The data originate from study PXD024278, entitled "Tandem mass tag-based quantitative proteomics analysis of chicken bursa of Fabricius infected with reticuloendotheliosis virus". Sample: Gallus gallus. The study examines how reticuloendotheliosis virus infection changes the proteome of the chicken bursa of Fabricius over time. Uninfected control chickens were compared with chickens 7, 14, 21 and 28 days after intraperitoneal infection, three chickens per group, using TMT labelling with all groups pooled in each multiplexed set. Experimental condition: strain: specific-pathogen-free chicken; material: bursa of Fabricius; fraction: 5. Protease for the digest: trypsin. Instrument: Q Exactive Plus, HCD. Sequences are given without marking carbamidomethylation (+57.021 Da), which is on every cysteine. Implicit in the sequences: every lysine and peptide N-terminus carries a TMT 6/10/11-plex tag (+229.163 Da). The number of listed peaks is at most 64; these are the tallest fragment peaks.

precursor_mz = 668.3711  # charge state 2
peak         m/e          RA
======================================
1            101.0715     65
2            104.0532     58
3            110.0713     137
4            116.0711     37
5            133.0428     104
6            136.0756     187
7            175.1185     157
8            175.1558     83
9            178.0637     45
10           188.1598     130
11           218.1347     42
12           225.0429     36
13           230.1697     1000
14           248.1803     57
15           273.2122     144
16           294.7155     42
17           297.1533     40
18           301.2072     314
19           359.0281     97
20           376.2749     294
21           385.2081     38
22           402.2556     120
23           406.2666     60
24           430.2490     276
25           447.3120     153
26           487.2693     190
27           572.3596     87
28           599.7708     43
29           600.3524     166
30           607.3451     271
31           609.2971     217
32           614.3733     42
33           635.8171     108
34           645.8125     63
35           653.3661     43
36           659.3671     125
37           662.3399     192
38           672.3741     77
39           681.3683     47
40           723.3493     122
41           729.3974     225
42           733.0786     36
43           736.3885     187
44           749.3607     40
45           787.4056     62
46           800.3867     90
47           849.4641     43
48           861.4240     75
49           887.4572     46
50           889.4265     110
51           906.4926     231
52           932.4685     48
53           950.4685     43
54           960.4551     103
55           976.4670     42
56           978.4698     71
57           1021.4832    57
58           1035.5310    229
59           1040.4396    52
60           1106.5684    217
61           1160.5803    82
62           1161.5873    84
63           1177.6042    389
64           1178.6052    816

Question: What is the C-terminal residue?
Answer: It is lysine (K).

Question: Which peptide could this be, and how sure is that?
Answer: AEGLECAK - 99%

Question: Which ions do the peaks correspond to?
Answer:
133.04 immonium C(cam)
230.17 intact tag
273.21 a1
301.21 b1
376.27 y1
402.26 a2
430.25 b2
447.31 y2
487.27 b3
572.36 a4
600.35 b4
607.35 y3
659.37 p-H2O²⁺
729.40 b5
736.39 y4
849.46 y5
889.43 b6
906.49 y6
932.47 a7
960.46 b7
1035.53 y7